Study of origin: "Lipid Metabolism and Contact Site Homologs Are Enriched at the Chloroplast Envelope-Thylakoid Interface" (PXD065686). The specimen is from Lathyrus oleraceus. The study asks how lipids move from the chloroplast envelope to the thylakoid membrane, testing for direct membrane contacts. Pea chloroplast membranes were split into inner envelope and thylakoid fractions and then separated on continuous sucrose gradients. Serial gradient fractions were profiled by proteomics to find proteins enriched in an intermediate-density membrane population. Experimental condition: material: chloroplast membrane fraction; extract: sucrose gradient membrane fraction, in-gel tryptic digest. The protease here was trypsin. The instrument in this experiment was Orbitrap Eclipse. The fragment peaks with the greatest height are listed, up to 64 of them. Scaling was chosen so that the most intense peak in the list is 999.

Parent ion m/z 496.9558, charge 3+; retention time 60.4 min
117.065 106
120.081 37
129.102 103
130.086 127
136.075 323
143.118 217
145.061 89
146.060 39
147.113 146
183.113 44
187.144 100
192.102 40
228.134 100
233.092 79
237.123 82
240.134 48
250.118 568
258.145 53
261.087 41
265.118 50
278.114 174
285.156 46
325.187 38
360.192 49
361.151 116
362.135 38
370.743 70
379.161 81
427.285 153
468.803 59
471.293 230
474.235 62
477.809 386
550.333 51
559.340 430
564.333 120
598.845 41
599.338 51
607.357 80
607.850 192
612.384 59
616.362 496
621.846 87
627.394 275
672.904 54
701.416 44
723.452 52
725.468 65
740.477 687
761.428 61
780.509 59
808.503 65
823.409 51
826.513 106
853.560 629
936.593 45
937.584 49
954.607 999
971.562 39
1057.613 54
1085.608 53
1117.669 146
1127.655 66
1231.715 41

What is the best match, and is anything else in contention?
SGINYTIIRPGGLK
Match probability: 99%

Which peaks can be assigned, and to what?
y1 147.113, y5 471.293, y6 627.394, y7 740.477, y7++ 370.743, y8 853.560, y8++ 427.285, y9 954.607, y9++ 477.809, y10 1117.669, y10++ 559.340, y11 1231.715, y11++ 616.362, y12++ 672.904, y13++ 701.416, b2 145.061, b3 258.145, y1-H2O 129.102, y1-NH3 130.086, y7-NH3 723.452, y9-H2O 936.593, y9-NH3 937.584, y9-H2O++ 468.803, y10-H2O++ 550.333, y11-H2O++ 607.357, y11-NH3++ 607.850, b3-H2O 240.134, a2 117.065, IN internal 228.134, YT-CO internal 237.123, NY-CO internal 250.118, YT internal 265.118, NY internal 278.114, GIN internal 285.156, PGGL internal 325.187, NYT-H2O internal 361.151, NYT internal 379.161, immonium Y 136.075

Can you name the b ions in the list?
b2 and b3.

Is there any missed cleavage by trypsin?
No.

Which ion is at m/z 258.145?
The peak at m/z 258.145 is b3: the first 3 residues (SGI), charge 1+.